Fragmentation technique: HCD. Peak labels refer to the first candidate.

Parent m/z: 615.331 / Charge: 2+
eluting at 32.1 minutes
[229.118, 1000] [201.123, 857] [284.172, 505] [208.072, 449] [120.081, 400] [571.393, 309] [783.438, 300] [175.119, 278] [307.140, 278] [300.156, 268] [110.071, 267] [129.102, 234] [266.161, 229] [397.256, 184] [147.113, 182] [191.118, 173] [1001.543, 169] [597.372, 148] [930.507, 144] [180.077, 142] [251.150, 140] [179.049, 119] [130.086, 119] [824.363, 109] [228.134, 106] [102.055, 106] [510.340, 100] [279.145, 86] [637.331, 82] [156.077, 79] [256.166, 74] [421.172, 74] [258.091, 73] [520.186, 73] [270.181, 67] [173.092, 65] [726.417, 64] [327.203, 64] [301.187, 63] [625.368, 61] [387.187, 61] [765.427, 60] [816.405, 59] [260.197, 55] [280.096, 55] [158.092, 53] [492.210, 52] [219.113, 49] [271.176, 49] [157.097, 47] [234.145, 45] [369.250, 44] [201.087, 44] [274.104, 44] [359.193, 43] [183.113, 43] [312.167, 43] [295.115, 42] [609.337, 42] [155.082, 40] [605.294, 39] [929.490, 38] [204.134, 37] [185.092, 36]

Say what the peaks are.
102.055 [immonium E] | 110.071 [immonium H] | 120.081 [immonium F] | 129.102 [y1-H2O] | 130.086 [y1-NH3] | 147.113 [y1] | 173.092 [internal-EA-CO] | 191.118 [internal-AF-CO] | 201.087 [internal-EA] | 201.123 [a2] | 219.113 [internal-AF] | 229.118 [b2] | 251.150 [internal-LH] | 266.161 [y2-H2O] | 274.104 [internal-GTD] | 284.172 [y2] | 300.156 [b3] | 387.187 [internal-GTDI] | 397.256 [y3] | 421.172 [internal-FGTD] | 510.340 [y4] | 605.294 [b6] | 625.368 [y5] | 726.417 [y6] | 765.427 [y7-H2O] | 783.438 [y7] | 930.507 [y8] | 1001.543 [y9]

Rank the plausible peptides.
VEAFGTDILHK (99%)

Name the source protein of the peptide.
Bifunctional coenzyme A synthase (COASY, Q13057), residues 407 to 417.

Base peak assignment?
The ion b2 gives the peak at m/z 229.118; it corresponds to the first 2 residues (VE), charge 1+.

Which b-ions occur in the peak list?
b2, b3 and b6.